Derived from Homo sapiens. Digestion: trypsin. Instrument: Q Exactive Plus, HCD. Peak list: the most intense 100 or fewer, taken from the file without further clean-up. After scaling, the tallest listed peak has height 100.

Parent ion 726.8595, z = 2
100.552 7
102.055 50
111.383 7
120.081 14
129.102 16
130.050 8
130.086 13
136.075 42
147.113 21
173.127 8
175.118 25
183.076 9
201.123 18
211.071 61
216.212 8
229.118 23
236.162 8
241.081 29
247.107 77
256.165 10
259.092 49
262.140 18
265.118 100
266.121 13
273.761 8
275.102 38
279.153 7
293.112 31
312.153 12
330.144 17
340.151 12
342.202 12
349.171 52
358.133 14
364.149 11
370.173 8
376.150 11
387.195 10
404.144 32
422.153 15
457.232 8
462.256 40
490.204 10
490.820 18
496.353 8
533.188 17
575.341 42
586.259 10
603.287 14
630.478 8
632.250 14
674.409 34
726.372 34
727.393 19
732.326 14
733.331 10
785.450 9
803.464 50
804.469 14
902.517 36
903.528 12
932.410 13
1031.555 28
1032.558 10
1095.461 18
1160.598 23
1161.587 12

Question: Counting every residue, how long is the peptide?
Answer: 12 residues in total.

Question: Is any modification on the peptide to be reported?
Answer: Modifications to report: none.

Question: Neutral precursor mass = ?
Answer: With 1.00728 as the proton mass, (m/z − 1.00728) × 2 = 1451.704 Da.

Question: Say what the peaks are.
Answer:
147.113	y1+ +K
262.140	y2+ +D
349.171	y3+ +S
462.256	y4+ +L
575.341	y5+ +L
674.409	y6+ +V
803.464	y7+ +E
902.517	y8+ +V
1031.555	y9+ +E
1160.598	y10+ +E
293.112	b2+ +EY
422.153	b3+ +E
129.102	y1-H2O+
130.086	y1-NH3+
785.450	y7-H2O+
275.102	b2-H2O+
404.144	b3-H2O+
533.188	b4-H2O+
632.250	b5-H2O+
102.055	a1+
265.118	a2+
173.127	int LS-CO
201.123	int LS
229.118	int EV
241.081	int EE-H2O
259.092	int EE
342.202	int EVL
136.075	immonium Y
266.121	a2+ M+1
804.469	y7+ M+1
903.528	y8+ M+1
1032.558	y9+ M+1

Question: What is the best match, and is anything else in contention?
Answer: EYEEVEVLLSDK 0.99

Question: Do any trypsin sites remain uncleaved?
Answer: No missed sites.